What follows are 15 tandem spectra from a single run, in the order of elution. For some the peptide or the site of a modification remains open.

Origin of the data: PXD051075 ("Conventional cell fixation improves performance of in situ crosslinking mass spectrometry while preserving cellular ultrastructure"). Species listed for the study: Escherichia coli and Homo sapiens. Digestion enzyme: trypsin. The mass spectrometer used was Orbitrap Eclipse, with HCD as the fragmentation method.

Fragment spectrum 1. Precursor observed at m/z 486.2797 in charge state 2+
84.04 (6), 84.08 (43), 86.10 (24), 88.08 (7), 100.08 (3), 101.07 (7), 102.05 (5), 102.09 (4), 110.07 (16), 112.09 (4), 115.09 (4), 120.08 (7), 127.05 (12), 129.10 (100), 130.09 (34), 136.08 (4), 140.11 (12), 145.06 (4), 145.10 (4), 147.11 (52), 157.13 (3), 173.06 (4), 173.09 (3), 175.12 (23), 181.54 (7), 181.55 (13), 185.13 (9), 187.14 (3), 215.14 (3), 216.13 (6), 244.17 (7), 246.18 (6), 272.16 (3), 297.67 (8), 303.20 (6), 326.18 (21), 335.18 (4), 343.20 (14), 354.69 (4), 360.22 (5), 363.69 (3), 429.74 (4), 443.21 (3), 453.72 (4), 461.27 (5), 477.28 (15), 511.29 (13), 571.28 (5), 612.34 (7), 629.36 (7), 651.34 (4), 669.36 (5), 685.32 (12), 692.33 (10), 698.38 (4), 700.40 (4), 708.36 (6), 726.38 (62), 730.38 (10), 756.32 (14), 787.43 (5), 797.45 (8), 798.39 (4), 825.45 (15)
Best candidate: (+56.03)-KSAPATGGVK - 90%
What each peak is: 129.10 y1-H2O; 726.38 b8; 147.11 y1; 84.08 imm K-NH3; 130.09 y1-NH3; 825.45 b9; 477.28 prec-H2O(2+); 343.20 b3; 511.29 b5; 185.13 b1; 297.67 b6-H2O(2+); 797.45 a9; 244.17 a2; 612.34 b6; 629.36 y7; 246.18 y2; 708.36 b8-H2O; 303.20 y3; 787.43 y9; 360.22 y4; 461.27 y5; 669.36 b7; 700.40 y8; 335.18 b7(2+); 145.10 int. AT-CO; 651.34 b7-H2O; 698.38 a8; 354.69 b8-H2O(2+); 157.13 a1; 173.09 int. AT; 363.69 b8(2+); 272.16 b2

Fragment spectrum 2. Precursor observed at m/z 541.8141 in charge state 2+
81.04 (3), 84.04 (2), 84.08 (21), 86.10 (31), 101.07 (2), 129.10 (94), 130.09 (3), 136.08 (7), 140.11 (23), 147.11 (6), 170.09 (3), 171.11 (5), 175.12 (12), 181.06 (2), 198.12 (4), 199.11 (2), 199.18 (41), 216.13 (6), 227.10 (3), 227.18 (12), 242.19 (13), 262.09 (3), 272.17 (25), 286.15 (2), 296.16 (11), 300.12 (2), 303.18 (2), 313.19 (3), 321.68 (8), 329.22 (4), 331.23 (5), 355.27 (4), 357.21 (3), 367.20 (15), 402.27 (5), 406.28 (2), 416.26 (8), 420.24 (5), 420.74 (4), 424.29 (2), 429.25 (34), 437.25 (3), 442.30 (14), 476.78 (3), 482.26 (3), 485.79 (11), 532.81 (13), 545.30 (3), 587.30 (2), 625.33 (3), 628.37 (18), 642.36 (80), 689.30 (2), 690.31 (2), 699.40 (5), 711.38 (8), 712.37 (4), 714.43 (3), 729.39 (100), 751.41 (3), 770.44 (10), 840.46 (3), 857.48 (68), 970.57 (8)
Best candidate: QK(+56.03)AAPEAK(+56.03)K - 40%
What each peak is: 129.10 y1-H2O; 84.08 imm K-NH3; 628.37 y5; 367.20 b3-NH3; 532.81 prec-H2O(2+); 296.16 b2-NH3; 770.44 y7; 147.11 y1; 331.23 y2; 699.40 y6; 402.27 y3; 130.09 y1-NH3; 437.25 b4-H2O; 313.19 b2; 101.07 a1; 84.04 imm E-H2O

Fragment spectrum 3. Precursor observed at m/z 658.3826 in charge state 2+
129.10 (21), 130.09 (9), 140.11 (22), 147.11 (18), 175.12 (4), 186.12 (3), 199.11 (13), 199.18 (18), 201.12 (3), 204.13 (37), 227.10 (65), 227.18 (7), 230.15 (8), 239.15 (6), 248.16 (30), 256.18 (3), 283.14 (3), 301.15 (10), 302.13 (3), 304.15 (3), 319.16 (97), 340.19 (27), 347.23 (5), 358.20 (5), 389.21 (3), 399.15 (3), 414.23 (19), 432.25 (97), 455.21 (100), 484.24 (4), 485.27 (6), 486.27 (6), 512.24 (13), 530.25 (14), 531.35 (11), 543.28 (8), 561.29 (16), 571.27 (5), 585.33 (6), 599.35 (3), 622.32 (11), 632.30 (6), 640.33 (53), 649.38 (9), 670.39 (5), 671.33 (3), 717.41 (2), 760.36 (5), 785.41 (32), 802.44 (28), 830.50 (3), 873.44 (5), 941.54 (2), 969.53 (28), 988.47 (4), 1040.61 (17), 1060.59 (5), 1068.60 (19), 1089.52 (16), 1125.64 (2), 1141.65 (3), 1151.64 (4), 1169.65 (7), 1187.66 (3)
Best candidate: VRTELADK(+56.03)VTK - 90%
Taxon: Homo sapiens
What each peak is: 785.41 b7; 248.16 y2; 969.53 b8; 129.10 y1-H2O; 1068.60 b9; 147.11 y1; 1040.61 a9; 531.35 y4; 649.38 prec-H2O(2+); 130.09 y1-NH3; 230.15 y2-H2O; 1169.65 b10; 585.33 b10(2+); 485.27 b8(2+); 239.15 b2-NH3; 486.27 b4; 1060.59 y9; 347.23 y3; 670.39 b6; 1151.64 b10-H2O; 830.50 y7; 1141.65 a10; 599.35 b5; 256.18 b2; 717.41 y6; 941.54 y8-H2O

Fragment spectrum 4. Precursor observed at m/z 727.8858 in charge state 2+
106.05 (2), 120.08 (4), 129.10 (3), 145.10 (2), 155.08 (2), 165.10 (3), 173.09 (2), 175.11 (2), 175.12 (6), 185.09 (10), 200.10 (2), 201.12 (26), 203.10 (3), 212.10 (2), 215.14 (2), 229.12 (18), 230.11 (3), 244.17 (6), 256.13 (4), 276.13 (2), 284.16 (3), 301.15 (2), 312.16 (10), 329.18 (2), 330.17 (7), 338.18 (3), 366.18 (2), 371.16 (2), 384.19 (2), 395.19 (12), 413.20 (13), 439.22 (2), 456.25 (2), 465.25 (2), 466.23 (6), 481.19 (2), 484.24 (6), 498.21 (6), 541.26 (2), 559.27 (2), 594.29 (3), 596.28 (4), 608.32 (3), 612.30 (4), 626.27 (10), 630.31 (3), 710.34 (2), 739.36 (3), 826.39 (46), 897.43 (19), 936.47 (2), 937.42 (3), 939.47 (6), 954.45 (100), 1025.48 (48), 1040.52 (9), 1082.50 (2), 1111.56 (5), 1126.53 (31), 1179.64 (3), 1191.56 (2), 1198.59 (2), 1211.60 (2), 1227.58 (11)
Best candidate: unidentified

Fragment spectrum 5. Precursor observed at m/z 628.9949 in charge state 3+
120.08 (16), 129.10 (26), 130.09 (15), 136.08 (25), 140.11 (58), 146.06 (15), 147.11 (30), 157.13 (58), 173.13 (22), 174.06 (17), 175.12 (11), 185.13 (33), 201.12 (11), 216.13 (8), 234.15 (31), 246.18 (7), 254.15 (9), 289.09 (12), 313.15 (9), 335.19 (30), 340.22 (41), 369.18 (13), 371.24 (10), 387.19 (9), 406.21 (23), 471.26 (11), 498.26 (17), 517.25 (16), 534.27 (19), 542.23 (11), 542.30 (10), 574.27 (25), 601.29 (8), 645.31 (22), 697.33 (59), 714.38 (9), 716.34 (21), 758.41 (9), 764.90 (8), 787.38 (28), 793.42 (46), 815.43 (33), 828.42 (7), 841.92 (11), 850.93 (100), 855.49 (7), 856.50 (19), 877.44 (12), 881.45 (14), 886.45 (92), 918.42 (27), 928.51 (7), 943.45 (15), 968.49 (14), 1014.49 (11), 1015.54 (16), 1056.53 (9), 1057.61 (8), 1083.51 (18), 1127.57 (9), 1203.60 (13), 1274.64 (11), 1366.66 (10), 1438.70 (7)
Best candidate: IADGSVK(+56.03)REDIFYTSK - 80%
What each peak is: 850.93 y14(2+); 886.45 y15(2+); 157.13 a2; 793.42 y13(2+); 185.13 b2; 234.15 y2; 335.19 y3; 147.11 y1; 129.10 y1-H2O; 136.08 imm Y; 498.26 y4; 120.08 imm F; 130.09 y1-NH3; 877.44 y15-H2O(2+); 841.92 y14-H2O(2+); 1127.57 b10; 758.41 y6; 216.13 y2-H2O; 764.90 y12(2+)

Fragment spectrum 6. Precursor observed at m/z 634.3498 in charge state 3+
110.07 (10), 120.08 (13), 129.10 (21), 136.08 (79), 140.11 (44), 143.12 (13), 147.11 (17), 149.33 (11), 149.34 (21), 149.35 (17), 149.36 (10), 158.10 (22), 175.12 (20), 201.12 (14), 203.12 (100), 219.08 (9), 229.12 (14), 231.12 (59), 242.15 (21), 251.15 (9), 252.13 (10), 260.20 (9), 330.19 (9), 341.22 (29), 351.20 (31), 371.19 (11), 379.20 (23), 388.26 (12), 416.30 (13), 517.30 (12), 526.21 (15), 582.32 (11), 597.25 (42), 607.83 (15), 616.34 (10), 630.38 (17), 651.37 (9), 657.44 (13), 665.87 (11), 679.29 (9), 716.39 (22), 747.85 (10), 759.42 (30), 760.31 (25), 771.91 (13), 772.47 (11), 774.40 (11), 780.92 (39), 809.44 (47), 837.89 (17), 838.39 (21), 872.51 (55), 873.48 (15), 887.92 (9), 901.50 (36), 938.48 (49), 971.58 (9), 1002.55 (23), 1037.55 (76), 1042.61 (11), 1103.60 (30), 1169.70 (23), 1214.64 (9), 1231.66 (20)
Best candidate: VGK(+56.03)ETVQTTEDQILKR - 90%
Taxon: Homo sapiens
What each peak is: 780.92 y13(2+); 1103.60 y9; 341.22 b3; 1002.55 y8; 716.39 y12(2+); 129.10 a2; 175.12 y1; 1231.66 y10; 607.83 y10-NH3(2+); 657.44 y5; 416.30 y3; 771.91 y13-H2O(2+); 772.47 y6; 371.19 int. GK(+56.03)E; 665.87 y11(2+); 582.32 y14(3+); 616.34 y10(2+); 1214.64 y10-NH3

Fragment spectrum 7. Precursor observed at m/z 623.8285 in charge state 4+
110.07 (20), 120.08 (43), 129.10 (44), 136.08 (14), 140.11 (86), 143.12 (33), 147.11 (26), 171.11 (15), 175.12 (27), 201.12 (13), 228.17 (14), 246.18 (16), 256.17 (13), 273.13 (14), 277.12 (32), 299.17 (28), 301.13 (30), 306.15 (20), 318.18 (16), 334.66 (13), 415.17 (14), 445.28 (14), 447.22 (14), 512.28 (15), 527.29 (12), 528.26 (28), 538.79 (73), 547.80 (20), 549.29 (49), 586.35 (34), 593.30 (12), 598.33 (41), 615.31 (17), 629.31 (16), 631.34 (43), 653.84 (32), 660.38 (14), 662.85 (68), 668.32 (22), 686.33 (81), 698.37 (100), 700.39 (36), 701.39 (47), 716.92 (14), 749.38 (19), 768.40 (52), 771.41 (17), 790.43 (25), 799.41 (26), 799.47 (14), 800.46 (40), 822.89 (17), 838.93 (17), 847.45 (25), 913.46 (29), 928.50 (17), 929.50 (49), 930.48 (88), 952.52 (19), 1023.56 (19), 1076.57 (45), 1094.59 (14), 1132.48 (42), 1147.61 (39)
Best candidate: HYGGLTGLNK(+56.03)AETAAK(+56.03)HGEAQVK - 90%
What each peak is: 698.37 y13(2+); 686.33 b7; 662.85 y12(2+); 768.40 y7; 549.29 b10(2+); 129.10 y1-H2O; 631.34 y6; 598.33 y11(2+); 143.12 int. GL-CO; 653.84 y12-H2O(2+); 301.13 b2; 913.46 b9; 528.26 b5; 299.17 int. NK(+56.03); 147.11 y1; 799.41 b8; 790.43 y14(2+); 847.45 y15(2+); 668.32 b7-H2O; 547.80 y10(2+); 306.15 b6-H2O(2+); 110.07 imm H; 952.52 y8; 1023.56 y9; 771.41 a8; 838.93 y15-NH3(2+); 318.18 y8(3+); 629.31 b6; 246.18 y2; 171.11 int. GL; 512.28 y9(2+); 136.08 imm Y; 273.13 a2; 228.17 y2-H2O; 445.28 y4; 415.17 b4; 1094.59 y10; 256.17 int. K(+56.03)A; 334.66 b7-H2O(2+); 527.29 y14(3+)

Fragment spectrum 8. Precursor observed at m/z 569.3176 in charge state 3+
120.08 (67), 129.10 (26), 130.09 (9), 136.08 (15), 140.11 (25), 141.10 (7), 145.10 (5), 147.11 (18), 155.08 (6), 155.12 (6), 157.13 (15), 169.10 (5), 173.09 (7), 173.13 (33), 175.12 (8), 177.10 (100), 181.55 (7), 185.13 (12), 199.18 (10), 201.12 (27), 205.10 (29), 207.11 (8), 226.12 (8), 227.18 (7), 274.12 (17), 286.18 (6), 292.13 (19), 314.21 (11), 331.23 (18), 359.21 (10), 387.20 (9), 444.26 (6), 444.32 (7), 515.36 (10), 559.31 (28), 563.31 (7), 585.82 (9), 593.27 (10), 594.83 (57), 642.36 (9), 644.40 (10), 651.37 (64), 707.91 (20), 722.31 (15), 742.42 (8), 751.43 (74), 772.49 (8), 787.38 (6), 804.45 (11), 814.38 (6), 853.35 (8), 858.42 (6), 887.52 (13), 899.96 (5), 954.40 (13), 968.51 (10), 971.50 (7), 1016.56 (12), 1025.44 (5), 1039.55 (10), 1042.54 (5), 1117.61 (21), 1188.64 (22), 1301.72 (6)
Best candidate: GFSLLATEDKEALK(+56.03)K - 90%
Taxon: Homo sapiens
What each peak is: 177.10 a2; 751.43 y13(2+); 120.08 imm F; 651.37 y11(2+); 594.83 y10(2+); 173.13 int. SL-CO; 205.10 b2; 559.31 y9(2+); 201.12 int. SL; 129.10 y1-H2O; 1188.64 y10; 1117.61 y9; 707.91 y12(2+); 292.13 b3; 331.23 y2; 147.11 y1; 274.12 b3-H2O; 157.13 int. LA-CO; 887.52 y7; 1016.56 y8; 185.13 int. LA; 314.21 y2-NH3; 199.18 int. LL-CO; 515.36 y4; 644.40 y5; 642.36 y11-H2O(2+); 387.20 b4-H2O; 585.82 y10-H2O(2+); 130.09 y1-NH3; 772.49 y6; 742.42 y13-H2O(2+); 173.09 int. AT; 444.32 y3; 563.31 prec-H2O(3+); 227.18 int. LL; 286.18 int. LAT; 1301.72 y11; 444.26 y7(2+); 155.08 int. AT-H2O; 145.10 int. AT-CO

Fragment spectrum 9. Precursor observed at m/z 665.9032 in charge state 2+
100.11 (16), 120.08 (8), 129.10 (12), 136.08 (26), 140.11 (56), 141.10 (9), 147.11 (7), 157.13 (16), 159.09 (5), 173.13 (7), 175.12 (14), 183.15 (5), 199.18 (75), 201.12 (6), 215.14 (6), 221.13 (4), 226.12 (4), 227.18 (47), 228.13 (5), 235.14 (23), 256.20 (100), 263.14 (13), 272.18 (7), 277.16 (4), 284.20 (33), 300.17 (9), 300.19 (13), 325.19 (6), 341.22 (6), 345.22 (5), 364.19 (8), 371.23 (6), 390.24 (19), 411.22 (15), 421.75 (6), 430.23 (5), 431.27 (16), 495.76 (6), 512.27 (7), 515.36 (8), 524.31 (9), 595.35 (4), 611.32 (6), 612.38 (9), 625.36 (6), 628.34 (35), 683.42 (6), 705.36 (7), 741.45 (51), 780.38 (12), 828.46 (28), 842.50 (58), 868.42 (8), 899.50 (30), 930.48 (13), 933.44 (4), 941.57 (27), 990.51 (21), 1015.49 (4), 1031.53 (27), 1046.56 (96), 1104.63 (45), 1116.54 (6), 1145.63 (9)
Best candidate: LIYVTPEK(+56.03)IAK - 90%
Taxon: Homo sapiens
What each peak is: 199.18 a2; 842.50 y7; 741.45 y6; 227.18 b2; 1104.63 y9; 941.57 y8; 136.08 imm Y; 390.24 b3; 411.22 int. PEK(+56.03); 129.10 y1-H2O; 524.31 int. PEK(+56.03)I; 515.36 y4; 364.19 int. YVT; 147.11 y1; 512.27 int. TPEK(+56.03); 421.75 y7(2+); 371.23 y6(2+); 201.12 y2-NH3; 595.35 int. PEK(+56.03)IA

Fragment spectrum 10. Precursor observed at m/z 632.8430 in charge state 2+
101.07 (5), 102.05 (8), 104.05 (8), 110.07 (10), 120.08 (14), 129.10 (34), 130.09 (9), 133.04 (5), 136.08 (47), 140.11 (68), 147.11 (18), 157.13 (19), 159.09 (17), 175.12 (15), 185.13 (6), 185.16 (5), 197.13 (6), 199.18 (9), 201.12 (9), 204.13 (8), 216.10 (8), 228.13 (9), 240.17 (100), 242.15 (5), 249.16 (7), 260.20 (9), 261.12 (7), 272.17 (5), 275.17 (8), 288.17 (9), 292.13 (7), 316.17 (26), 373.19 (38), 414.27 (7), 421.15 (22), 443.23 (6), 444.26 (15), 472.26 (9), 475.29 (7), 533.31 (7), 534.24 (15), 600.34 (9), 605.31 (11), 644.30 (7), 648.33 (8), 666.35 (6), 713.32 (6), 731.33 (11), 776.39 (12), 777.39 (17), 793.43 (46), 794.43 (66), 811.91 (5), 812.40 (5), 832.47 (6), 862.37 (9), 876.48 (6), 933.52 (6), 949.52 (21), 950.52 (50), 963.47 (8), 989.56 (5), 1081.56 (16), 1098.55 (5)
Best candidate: K(+56.03)MGVPYC(+57.02)IIK - 90%
Taxon: Homo sapiens
What each peak is: 136.08 imm Y; 793.43 y6; 373.19 b3; 129.10 y1-H2O; 316.17 b2; 421.15 int. PYC(+57.02); 949.52 y8; 157.13 a1; 147.11 y1; 534.24 int. PYC(+57.02)I; 444.26 a4; 260.20 y2; 472.26 b4; 130.09 y1-NH3; 288.17 a2; 104.05 imm M; 533.31 y4; 133.04 imm C(cam)

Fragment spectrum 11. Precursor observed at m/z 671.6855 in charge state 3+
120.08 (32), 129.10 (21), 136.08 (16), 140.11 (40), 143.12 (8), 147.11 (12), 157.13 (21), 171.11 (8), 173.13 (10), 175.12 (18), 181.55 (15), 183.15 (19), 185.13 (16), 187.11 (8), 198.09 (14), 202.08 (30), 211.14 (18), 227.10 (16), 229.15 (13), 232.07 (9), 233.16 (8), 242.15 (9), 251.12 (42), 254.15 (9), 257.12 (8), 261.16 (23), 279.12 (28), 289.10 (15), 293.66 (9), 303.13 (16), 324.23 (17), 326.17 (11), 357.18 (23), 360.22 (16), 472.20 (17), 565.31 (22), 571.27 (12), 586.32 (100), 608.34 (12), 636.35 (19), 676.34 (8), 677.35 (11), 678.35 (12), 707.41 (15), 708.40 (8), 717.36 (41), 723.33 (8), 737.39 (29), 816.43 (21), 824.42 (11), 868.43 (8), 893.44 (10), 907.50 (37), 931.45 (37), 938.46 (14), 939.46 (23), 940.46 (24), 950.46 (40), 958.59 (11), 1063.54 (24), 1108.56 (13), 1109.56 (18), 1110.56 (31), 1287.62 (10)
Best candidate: SNTPILVDGK(+56.03)DVMPEVNK as its M+1 isotope - 90%
Taxon: Homo sapiens
What each peak is: 586.32 y5; 717.36 y6; 931.45 y8; 202.08 b2; 357.18 int. DGK(+56.03); 261.16 y2; 129.10 y1-H2O; 816.43 y7; 472.20 int. DGK(+56.03)D; 324.23 int. PIL; 360.22 y3; 303.13 b3; 707.41 b7-H2O; 608.34 b6-H2O; 147.11 y1; 326.17 int. PEV; 1287.62 y11; 293.66 y5(2+); 708.40 b7-NH3

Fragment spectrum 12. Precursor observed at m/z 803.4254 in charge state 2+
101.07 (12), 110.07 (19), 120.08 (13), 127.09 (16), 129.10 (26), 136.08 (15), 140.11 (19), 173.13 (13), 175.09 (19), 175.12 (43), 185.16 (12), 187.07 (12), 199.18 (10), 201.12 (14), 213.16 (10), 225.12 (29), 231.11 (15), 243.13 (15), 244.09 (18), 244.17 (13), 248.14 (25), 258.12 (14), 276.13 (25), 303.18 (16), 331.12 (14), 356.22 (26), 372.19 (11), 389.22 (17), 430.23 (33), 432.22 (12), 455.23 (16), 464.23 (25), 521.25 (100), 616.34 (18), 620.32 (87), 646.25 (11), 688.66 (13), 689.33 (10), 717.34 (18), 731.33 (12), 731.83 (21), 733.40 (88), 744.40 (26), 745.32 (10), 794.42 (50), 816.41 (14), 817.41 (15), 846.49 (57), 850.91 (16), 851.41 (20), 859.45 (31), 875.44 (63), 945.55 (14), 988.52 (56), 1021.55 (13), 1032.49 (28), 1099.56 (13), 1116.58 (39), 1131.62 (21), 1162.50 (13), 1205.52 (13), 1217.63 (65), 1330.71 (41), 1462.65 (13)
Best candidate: QFLTQLMQK(+56.03)EQR - 90%
Taxon: Homo sapiens
What each peak is: 1217.63 y9; 875.44 y6; 988.52 y7; 794.42 prec-H2O(2+); 175.12 y1; 1330.71 y10; 1116.58 y8; 744.40 y5; 276.13 b2; 248.14 a2; 616.34 y4; 389.22 b3; 303.18 y2; 258.12 b2-H2O; 120.08 imm F; 1099.56 y8-NH3; 101.07 a1; 432.22 y3; 372.19 b3-NH3

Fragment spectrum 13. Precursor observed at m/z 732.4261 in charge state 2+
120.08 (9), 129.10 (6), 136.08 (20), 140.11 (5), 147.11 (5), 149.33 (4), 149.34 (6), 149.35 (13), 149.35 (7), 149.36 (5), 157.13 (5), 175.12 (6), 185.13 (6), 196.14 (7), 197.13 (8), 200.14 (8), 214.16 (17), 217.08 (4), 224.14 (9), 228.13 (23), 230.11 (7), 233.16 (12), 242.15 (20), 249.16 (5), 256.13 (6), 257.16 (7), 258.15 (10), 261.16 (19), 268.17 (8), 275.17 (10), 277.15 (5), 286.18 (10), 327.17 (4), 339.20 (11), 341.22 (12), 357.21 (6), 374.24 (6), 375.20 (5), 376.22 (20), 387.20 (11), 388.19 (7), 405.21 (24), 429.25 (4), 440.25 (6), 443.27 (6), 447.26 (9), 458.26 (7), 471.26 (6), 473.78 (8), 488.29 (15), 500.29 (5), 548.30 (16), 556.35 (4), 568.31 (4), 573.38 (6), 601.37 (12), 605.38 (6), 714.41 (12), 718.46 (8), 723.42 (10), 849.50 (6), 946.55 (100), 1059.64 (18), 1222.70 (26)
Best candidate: QLYLPMLFK(+56.03)VR - 90%
Taxon: Homo sapiens
What each peak is: 946.55 y7; 1222.70 y9; 405.21 b3; 136.08 imm Y; 242.15 b2; 261.16 int. LF; 1059.64 y8; 214.16 a2; 233.16 int. LF-CO; 387.20 b3-H2O; 723.42 prec-H2O(2+); 224.14 b2-H2O; 120.08 imm F; 473.78 y7(2+); 718.46 y5; 257.16 y2-NH3; 388.19 b3-NH3; 175.12 y1; 605.38 y4; 849.50 y6; 249.16 int. LY-CO; 277.15 int. LY; 500.29 b4-H2O

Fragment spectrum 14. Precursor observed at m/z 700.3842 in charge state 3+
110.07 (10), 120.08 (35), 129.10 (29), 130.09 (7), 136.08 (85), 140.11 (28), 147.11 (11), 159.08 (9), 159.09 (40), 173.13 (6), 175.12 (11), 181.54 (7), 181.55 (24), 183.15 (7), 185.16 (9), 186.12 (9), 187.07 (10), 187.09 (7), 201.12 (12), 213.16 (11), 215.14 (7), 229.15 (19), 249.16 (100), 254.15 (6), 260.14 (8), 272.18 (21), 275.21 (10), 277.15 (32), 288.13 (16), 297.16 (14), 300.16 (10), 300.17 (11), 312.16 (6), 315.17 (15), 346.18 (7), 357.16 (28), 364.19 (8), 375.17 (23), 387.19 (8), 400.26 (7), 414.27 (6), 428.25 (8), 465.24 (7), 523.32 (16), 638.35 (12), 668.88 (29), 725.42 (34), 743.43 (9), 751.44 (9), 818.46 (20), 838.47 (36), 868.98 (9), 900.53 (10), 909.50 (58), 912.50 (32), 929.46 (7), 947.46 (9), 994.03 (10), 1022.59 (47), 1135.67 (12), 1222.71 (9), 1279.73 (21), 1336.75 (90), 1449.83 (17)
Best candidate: C(+57.02)TLAEK(+56.03)LGGSAVISLEGKPL - 40%
What each peak is: 725.42 y7-H2O; 357.16 b3-H2O; 375.17 b3; 818.46 y16-H2O(2+); 229.15 y2; 743.43 y7; 465.24 b8(2+); 414.27 y4

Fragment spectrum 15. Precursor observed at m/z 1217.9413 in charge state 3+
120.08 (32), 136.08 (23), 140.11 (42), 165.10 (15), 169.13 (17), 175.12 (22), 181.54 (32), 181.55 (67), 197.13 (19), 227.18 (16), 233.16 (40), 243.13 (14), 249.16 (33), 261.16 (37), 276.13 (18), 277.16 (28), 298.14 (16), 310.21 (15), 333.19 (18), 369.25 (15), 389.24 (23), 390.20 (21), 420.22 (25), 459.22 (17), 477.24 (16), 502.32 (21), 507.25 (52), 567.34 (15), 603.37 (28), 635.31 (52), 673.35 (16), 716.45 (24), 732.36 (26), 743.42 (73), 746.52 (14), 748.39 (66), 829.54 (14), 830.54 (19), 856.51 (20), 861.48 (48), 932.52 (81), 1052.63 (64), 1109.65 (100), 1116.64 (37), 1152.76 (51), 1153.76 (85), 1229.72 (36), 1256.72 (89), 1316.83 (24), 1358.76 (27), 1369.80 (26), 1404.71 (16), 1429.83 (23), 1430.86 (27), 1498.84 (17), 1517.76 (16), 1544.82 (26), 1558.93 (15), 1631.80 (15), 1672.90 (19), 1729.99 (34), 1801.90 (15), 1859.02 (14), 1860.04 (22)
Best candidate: ITSGPFEPDLYK(+56.03)SEMEVQDAELK(+56.03)ALLQSSASR - 85%
Taxon: Homo sapiens
What each peak is: 932.52 y9; 748.39 y7; 507.25 y5; 635.31 y6; 861.48 y8; 1116.64 y10; 1229.72 y11; 120.08 imm F; 1358.76 y12; 732.36 b7; 1544.82 y14; 420.22 y4; 136.08 imm Y; 175.12 y1; 197.13 b2-H2O; 333.19 y3; 1404.71 b12; 673.35 int. PDLYK(+56.03); 369.25 int. LK(+56.03)A